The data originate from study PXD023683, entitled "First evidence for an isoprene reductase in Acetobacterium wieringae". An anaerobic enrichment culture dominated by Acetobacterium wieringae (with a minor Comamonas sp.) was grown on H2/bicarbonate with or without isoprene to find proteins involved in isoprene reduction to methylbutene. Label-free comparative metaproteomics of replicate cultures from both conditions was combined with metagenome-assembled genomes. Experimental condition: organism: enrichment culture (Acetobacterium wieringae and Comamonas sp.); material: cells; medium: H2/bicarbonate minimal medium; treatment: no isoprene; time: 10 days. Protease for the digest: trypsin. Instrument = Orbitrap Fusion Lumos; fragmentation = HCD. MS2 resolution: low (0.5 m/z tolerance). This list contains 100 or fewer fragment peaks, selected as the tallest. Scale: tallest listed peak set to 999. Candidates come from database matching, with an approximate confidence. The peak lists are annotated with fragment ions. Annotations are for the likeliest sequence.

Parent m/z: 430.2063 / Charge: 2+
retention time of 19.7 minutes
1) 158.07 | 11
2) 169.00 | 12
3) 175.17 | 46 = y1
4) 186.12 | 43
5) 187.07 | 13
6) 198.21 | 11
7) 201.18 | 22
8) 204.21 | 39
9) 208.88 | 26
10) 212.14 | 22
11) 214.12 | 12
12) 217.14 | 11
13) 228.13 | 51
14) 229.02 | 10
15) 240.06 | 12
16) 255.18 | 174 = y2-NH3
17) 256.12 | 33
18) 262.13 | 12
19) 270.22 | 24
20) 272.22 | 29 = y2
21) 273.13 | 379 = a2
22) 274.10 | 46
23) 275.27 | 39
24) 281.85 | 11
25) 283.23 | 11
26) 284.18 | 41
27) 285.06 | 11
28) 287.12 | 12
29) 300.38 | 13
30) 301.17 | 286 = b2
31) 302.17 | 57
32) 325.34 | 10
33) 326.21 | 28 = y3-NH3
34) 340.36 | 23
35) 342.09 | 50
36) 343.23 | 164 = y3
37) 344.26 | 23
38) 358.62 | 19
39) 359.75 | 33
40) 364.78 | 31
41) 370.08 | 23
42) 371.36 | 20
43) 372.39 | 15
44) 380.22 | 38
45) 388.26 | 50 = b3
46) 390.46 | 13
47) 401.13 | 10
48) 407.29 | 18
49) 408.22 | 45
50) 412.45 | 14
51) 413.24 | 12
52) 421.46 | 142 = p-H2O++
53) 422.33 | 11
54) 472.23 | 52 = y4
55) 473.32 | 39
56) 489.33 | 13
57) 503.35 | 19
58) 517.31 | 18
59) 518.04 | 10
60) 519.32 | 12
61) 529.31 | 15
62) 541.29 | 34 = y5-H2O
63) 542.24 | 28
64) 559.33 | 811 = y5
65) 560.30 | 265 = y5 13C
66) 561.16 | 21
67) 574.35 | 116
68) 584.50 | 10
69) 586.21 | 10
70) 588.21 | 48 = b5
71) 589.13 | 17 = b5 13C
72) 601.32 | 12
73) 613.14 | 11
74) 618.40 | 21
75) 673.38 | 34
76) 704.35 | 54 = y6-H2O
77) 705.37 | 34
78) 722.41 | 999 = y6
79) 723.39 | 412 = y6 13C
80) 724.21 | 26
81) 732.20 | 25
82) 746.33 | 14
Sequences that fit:
1) HYSEAPR (99%)
PTMs: none | Chemical formula: C37H54N12O12 | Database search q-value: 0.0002 | Observed mass: 858.398 Da